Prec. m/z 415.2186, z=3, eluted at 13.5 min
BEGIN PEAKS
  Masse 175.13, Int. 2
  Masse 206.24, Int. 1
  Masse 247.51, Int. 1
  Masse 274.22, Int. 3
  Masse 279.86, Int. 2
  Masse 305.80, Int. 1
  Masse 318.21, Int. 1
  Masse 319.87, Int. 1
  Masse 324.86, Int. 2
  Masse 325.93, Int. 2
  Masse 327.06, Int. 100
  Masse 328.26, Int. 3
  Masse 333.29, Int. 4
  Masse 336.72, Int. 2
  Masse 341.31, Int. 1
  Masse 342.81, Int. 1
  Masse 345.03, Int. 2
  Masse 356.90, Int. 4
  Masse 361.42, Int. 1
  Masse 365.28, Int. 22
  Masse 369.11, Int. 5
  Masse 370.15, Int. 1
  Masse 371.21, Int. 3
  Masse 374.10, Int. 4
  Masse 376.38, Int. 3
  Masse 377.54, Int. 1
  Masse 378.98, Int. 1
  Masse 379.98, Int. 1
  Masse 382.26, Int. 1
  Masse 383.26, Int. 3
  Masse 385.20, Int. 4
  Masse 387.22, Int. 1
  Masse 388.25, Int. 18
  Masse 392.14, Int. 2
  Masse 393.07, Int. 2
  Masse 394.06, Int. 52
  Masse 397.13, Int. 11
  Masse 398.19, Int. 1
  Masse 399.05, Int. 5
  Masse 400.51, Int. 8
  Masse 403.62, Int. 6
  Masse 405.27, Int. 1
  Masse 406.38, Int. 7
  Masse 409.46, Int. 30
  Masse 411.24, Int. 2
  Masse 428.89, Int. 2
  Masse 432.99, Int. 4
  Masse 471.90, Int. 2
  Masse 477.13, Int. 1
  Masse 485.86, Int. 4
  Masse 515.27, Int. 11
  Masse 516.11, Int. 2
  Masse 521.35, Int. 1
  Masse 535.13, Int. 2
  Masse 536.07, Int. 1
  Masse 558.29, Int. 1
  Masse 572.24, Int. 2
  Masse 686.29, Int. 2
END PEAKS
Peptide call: [+229.1629]-GIDGNM[+15.9949]HVR (confidence 99%)
Modifications: a TMT 6/10/11-plex tag on the N-terminus and oxidation on M6 | Calculated mass: 1242.6342 Da | Mass error: -0.2 ppm | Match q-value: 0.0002 | Protein match: Kinesin-like protein KIF3A (KIF3A, Q9Y496) | Location: 234-242 | Organism: Homo sapiens | Measured neutral mass: 1242.634 Da
Peak identities:
m/z 175.13: y1
m/z 274.22: y2
m/z 411.24: y3
m/z 336.72: y5++
m/z 365.28: y6++
m/z 400.51: b2
m/z 515.27: b3
m/z 686.29: b5
m/z 485.86: b7++
m/z 409.46: precursor-H2O+++
m/z 516.11: b3 iso1

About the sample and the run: The sample under study is from Homo sapiens. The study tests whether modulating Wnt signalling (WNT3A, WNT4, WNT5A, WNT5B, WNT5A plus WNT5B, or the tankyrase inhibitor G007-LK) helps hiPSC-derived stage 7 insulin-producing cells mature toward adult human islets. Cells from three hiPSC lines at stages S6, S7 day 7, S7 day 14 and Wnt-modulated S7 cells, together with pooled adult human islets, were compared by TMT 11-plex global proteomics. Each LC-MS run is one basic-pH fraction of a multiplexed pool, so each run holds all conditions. Recorded for this sample: run type: fraction series; material: hiPSC-derived pancreatic endocrine cells and adult pancreatic islets (mixed in TMT pool); extract: basic pH reversed-phase peptide fraction. The peptides result from digestion with trypsin. Precursors were fragmented using CID; instrument: Orbitrap Fusion. Fragment masses are of low resolution, good to about 0.5 m/z.